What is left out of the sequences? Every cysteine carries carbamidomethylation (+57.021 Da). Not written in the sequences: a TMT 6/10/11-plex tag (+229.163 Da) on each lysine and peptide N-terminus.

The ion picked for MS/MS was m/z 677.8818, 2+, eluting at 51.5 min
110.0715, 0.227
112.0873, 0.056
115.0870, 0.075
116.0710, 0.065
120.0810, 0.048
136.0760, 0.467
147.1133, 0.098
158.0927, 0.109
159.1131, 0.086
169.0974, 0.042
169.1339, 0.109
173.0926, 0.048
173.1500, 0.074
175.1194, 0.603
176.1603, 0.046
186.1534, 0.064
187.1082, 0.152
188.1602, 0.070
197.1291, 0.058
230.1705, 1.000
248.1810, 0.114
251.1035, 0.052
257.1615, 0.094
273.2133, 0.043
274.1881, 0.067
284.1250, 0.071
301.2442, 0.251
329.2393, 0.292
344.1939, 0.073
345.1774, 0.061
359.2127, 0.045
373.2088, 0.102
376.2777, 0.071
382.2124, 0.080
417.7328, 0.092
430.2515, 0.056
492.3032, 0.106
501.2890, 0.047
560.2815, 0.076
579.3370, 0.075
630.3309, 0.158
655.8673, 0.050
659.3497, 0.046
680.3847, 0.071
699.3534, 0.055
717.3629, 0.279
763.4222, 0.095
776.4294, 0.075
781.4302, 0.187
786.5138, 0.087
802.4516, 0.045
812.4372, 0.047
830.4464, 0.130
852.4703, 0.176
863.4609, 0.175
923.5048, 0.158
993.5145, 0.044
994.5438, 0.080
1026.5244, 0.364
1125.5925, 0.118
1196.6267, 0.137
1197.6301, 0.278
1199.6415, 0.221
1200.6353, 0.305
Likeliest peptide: VYSTTAAASVR
Confidence in the match: 99%
Mods: only the fixed ones; Chemical formula: C56[13C]4H100N15[15N]O19; Theoretical neutral mass: 1353.7455 Da; Mass error: +2.6 ppm; Bond coverage: 10 of 10; Source protein: Large ribosomal subunit protein eL43 (RpL37A, Q9VMU4); Protein positions: 70-80; Organism: Drosophila melanogaster; Measured neutral mass: 1353.749 Da; Specificity: one end was not made by the enzyme; Residues the ladder does not order: none
Assigned peaks:
110.0715, 0.227 = n/a
112.0873, 0.056 = imm R-NH3
115.0870, 0.075 = n/a
116.0710, 0.065 = n/a
120.0810, 0.048 = n/a
136.0760, 0.467 = imm Y
147.1133, 0.098 = n/a
158.0927, 0.109 = y1-NH3
159.1131, 0.086 = internal-SV-CO
169.0974, 0.042 = internal-SV-H2O
169.1339, 0.109 = n/a
173.0926, 0.048 = internal-TA
173.1500, 0.074 = n/a
175.1194, 0.603 = y1
176.1603, 0.046 = n/a
186.1534, 0.064 = n/a
187.1082, 0.152 = internal-SV
188.1602, 0.070 = n/a
197.1291, 0.058 = n/a
230.1705, 1.000 = intact tag
248.1810, 0.114 = n/a
251.1035, 0.052 = internal-YS
257.1615, 0.094 = y2-NH3
273.2133, 0.043 = n/a
274.1881, 0.067 = y2
284.1250, 0.071 = n/a
301.2442, 0.251 = a1
329.2393, 0.292 = b1
344.1939, 0.073 = y3-NH3
345.1774, 0.061 = internal-TTAA
359.2127, 0.045 = n/a
373.2088, 0.102 = n/a
376.2777, 0.071 = n/a
382.2124, 0.080 = n/a
417.7328, 0.092 = n/a
430.2515, 0.056 = n/a
492.3032, 0.106 = b2
501.2890, 0.047 = n/a
560.2815, 0.076 = n/a
579.3370, 0.075 = b3
630.3309, 0.158 = n/a
655.8673, 0.050 = n/a
659.3497, 0.046 = n/a
680.3847, 0.071 = b4
699.3534, 0.055 = n/a
717.3629, 0.279 = n/a
763.4222, 0.095 = b5-H2O
776.4294, 0.075 = y8
781.4302, 0.187 = b5
786.5138, 0.087 = n/a
802.4516, 0.045 = n/a
812.4372, 0.047 = n/a
830.4464, 0.130 = n/a
852.4703, 0.176 = b6
863.4609, 0.175 = y9
923.5048, 0.158 = b7
993.5145, 0.044 = n/a
994.5438, 0.080 = b8
1026.5244, 0.364 = y10
1125.5925, 0.118 = n/a
1196.6267, 0.137 = n/a
1197.6301, 0.278 = n/a
1199.6415, 0.221 = n/a
1200.6353, 0.305 = n/a

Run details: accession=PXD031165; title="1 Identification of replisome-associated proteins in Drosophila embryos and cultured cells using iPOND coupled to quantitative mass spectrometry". The biological source of the sample is Drosophila melanogaster. Sample conditions: extract: iPOND streptavidin pull-down of EdU-labelled nascent chromatin; multiplexed conditions: EdU pulse and thymidine chase replicates. Digestion: trypsin. MS2 fragmentation method: HCD.